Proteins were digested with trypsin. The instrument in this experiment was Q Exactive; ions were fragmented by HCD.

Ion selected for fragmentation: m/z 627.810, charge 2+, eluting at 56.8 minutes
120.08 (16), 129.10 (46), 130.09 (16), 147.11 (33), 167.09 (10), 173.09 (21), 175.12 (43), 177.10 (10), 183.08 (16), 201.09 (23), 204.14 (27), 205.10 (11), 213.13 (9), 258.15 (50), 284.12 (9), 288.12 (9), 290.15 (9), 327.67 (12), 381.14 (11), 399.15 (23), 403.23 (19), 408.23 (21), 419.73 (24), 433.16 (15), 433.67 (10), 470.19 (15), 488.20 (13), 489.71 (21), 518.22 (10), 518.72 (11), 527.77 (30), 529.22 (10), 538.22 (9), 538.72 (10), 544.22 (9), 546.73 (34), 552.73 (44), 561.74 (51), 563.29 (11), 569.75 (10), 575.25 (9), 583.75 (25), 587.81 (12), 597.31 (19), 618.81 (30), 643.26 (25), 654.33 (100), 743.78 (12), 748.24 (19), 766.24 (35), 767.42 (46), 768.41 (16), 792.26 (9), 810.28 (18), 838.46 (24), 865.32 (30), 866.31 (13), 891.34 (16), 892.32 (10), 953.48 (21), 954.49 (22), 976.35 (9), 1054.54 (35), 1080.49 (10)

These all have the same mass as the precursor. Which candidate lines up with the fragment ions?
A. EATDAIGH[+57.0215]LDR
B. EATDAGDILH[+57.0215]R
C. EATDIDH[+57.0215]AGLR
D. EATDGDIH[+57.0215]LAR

Answer: A
How many b and y ions does each candidate match? 16 for A, 11 for B, 9 for C and 9 for D.

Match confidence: 0.90
Labelled peaks: a2 at 173.09; y1 at 175.12; b2-H2O at 183.08; b2 at 201.09; b3-H2O at 284.12; ATD internal at 288.12; y2 at 290.15; y5^2 at 327.67; b4-H2O at 399.15; y3 at 403.23; y7^2 at 419.73; b5-H2O at 470.19; b5 at 488.20; y9^2 at 527.77; y10^2 at 563.29; y4 at 597.31; p-H2O^2 at 618.81; y5 at 654.33; y6 at 767.42; y7 at 838.46; y8 at 953.48; y8 13C at 954.49; y9 at 1054.54; b10 at 1080.49